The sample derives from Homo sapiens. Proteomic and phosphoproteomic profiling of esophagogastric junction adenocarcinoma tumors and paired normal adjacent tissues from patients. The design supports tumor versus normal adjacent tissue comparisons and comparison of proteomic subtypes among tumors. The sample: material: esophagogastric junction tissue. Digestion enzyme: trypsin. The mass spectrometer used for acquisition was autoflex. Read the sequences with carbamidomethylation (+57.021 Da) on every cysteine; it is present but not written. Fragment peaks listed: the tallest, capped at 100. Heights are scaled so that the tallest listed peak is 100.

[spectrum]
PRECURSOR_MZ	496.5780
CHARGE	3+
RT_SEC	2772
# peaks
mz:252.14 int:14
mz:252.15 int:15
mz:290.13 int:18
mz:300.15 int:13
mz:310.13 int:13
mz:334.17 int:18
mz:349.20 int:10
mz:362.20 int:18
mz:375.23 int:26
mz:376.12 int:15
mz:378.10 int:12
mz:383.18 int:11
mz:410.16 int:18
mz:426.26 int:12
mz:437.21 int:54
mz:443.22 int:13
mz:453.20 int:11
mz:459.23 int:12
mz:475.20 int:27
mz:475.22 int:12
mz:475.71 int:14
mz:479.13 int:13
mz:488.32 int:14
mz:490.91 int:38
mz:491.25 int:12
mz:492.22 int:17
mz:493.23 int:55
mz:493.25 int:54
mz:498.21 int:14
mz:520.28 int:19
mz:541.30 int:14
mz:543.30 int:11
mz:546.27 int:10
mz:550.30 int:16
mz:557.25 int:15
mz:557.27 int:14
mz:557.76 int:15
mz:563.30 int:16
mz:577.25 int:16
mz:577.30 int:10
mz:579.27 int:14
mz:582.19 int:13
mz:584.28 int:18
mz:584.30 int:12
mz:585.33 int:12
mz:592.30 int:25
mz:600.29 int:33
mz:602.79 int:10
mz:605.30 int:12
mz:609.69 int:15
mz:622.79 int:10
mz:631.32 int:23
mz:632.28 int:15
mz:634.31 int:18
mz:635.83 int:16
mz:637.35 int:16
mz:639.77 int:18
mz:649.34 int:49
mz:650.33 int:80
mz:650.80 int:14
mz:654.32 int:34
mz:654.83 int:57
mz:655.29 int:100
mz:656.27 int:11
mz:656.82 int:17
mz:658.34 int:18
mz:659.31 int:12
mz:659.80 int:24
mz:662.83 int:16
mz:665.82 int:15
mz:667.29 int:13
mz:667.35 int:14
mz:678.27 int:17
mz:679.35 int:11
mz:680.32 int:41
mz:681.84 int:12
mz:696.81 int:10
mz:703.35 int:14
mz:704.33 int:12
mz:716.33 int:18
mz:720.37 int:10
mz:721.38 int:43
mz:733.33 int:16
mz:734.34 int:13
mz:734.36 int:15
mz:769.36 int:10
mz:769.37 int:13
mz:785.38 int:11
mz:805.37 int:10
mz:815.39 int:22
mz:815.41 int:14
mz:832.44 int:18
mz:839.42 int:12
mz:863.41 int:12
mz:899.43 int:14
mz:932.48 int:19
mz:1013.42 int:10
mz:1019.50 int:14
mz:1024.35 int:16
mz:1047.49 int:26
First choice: W[+31.9898]AHLDIAGVMTNK - leaning, 80%
Annotated peaks:
y3	362.20
parent-NH3^3+	490.91
y4	493.25
y5	592.30
b11-H2O^2+	605.30
y6-H2O	631.32
y6	649.34
b5	655.29
y7-NH3	703.35
y7	720.37